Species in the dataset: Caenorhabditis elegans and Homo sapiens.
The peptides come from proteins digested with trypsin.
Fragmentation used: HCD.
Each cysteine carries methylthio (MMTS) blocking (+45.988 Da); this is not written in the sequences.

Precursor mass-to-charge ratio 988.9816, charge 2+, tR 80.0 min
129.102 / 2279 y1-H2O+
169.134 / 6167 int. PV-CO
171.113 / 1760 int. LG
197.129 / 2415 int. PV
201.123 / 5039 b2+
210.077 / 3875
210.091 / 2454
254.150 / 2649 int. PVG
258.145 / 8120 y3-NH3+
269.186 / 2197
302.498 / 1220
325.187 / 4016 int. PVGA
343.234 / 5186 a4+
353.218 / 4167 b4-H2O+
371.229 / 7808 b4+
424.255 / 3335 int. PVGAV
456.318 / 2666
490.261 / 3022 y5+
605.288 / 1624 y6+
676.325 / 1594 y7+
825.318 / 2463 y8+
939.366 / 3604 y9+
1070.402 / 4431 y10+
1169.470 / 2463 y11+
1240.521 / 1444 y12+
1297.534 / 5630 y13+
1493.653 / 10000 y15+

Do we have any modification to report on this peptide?
No, none to report.

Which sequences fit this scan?
ISLGLPVGAVMNCADNTGAK, probability 0.99

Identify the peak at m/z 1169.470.
m/z 1169.470 is due to y11+, that is, the last 11 residues (VMNCADNTGAK), charge 1+.

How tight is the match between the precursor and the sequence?
Theory gives m/z 988.9837; the error is then -2.2 ppm.

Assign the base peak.
Assignment for m/z 1493.653: y15+, i.e. the last 15 residues (PVGAVMNCADNTGAK), charge 1+.